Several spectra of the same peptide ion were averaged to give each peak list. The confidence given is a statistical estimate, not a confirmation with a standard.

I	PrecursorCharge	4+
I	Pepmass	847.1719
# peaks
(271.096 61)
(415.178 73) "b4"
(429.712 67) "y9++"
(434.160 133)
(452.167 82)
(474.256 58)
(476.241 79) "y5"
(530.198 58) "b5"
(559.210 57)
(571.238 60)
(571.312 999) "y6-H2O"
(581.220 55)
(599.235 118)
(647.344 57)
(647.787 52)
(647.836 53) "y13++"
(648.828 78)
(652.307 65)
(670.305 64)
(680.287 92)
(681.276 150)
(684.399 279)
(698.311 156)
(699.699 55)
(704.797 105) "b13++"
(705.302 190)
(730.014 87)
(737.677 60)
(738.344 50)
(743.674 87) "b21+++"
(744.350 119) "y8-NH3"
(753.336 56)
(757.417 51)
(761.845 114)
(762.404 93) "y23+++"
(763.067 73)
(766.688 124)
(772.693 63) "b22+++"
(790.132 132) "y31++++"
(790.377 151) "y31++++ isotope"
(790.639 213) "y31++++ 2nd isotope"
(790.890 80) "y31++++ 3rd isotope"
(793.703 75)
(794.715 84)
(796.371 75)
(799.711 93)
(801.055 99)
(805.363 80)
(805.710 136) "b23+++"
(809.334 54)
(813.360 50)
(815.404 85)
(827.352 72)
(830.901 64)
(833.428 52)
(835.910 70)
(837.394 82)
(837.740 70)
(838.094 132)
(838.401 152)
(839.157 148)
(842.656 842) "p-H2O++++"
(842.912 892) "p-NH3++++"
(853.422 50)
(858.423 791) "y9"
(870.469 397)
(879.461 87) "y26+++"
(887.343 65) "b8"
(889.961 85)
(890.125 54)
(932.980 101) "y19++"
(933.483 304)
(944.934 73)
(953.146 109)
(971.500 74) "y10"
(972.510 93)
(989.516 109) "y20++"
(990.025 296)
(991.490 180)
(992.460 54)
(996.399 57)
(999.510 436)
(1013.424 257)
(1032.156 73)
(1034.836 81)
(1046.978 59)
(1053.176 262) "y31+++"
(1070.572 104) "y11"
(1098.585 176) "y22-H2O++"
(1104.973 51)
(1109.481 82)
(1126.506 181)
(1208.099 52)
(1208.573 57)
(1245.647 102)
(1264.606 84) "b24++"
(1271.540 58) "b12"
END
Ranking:
#1 EVGEDGYHVDAVHISIALADHSVLPDGIGSGQK (prob. 90%)
Mods: none | Calculated mass: 3384.6586 Da | Explained intensity: 46%

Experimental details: Sample from Zea mays. Fragmented by CID.